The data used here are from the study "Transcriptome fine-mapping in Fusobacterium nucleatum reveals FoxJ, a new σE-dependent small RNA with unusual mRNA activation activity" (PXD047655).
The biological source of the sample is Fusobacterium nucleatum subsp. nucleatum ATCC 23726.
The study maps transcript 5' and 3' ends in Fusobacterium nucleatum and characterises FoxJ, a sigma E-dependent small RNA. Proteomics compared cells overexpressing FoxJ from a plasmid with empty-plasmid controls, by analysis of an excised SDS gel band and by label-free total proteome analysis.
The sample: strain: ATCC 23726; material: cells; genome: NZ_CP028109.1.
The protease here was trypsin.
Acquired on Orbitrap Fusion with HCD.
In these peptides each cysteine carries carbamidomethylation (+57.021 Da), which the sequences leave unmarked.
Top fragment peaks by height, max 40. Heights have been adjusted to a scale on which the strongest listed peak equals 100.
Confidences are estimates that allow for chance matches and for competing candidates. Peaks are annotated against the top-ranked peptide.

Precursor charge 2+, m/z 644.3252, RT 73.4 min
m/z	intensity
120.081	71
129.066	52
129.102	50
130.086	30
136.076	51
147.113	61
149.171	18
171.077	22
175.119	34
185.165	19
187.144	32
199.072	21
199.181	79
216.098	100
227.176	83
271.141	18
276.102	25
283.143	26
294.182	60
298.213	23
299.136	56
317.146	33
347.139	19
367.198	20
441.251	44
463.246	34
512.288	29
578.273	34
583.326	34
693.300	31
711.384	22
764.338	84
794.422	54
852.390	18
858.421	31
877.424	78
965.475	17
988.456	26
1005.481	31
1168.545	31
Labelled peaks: y1 = 147.113, y2 = 294.182, y3 = 441.251, y4 = 512.288, y5 = 583.326, y6 = 711.384, y7 = 858.421, b2 = 216.098, b3 = 317.146, y1-H2O = 129.102, y1-NH3 = 130.086, y7-CH4SO = 794.422, b2-NH3 = 199.072, b3-H2O = 299.136, QAA internal = 271.141, M[+15.9949]QA internal = 347.139, immonium F = 120.081
Candidate peptides:
#1 TNTIM[+15.9949]QAAFFK: 0.99
Formula: C58H90N14O17S
Calculated mass: 1286.6329 Da
Cleavages seen: 9 of 10
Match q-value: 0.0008
Precursor neutral mass: 1286.636 Da